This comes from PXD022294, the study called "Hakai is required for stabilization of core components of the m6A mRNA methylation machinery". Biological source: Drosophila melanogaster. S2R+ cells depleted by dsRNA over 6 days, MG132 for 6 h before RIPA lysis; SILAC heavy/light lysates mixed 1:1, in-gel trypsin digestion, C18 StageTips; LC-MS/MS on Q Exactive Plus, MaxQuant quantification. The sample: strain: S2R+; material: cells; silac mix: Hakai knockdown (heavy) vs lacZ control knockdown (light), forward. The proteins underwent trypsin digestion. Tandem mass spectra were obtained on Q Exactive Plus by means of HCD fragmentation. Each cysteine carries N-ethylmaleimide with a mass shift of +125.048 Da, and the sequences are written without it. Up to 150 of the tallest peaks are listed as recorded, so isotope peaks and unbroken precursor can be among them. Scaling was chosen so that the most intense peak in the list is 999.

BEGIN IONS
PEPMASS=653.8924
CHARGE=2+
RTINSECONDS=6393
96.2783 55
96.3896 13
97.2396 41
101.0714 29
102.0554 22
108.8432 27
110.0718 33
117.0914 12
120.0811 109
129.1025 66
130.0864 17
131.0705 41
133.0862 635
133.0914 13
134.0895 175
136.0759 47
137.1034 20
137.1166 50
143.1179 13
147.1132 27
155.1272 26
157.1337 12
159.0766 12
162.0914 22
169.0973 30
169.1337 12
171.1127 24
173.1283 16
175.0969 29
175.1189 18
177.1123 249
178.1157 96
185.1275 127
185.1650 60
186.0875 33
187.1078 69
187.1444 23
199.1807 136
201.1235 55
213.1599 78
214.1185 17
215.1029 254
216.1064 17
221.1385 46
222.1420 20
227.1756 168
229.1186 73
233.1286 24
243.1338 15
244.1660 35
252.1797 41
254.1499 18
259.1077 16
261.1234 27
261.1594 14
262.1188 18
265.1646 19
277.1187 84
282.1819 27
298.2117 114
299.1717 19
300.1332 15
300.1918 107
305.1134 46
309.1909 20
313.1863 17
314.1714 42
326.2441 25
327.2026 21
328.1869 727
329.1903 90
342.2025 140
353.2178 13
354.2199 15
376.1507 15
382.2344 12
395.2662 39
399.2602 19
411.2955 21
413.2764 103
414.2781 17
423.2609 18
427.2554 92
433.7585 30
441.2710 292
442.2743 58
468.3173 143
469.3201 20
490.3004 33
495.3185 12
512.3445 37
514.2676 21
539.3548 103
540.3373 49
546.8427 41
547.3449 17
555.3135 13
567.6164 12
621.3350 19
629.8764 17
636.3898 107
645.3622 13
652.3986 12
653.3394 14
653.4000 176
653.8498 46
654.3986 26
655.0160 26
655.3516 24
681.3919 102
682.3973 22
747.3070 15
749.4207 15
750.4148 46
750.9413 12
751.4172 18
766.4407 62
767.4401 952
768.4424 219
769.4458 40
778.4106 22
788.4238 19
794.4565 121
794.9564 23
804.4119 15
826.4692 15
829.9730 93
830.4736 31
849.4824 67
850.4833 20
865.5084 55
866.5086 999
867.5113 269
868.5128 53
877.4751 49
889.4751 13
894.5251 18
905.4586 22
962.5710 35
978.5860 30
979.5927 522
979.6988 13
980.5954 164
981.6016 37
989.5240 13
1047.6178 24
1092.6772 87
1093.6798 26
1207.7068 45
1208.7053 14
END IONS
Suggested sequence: VDILVNNAGILR(+10.01) [almost certain]
Molecular formula: C51[13C]6H101N13[15N]4O17 | Precursor mass error: +4.5 ppm | Backbone bonds with an ion: 11 of 11 | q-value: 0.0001 | Organism: Drosophila melanogaster | Measured neutral mass: 1305.770 Da | Order taken from the database: none
Identified fragments: y8 866.5086, y7 767.4401, b3 328.1869, y9 979.5927, b4 441.2710, y8 isotope 867.5113, b2 215.1029, y7 isotope 768.4424, int IL 227.1756, y9 isotope 980.5954, y4 468.3173, int DIL 342.2025, int IL-CO 199.1807, y1 185.1275, y2 298.2117, a3 300.1918, y5 539.3548, a4 413.2764, b3 isotope 329.1903, y10 1092.6772, int LV 213.1599, int DI 229.1186, a2 187.1078, y8-NH3 849.4824, int LV-CO 185.1650, b4 isotope 442.2743, int DI-CO 201.1235, y8 2nd isotope 868.5128, b5 540.3373, b7-H2O 750.4148, y11 1207.7068, y10^2 546.8427, y7 2nd isotope 769.4458, a5 512.3445, y9 2nd isotope 981.6016, y9-NH3 962.5710, y9^2 490.3004, int NA 186.0875, y8^2 433.7585, y10 isotope 1093.6798, int ILV 326.2441, int GI 171.1127, y6^2 327.2026, y3 411.2955, y4 isotope 469.3201, y8-NH3 isotope 850.4833, b7-H2O isotope 751.4172, b4-H2O 423.2609, int VN 214.1185, a4 isotope 414.2781, b2 isotope 216.1064, y10^2 isotope 547.3449, int NNA 300.1332, y11 isotope 1208.7053, int GI-CO 143.1179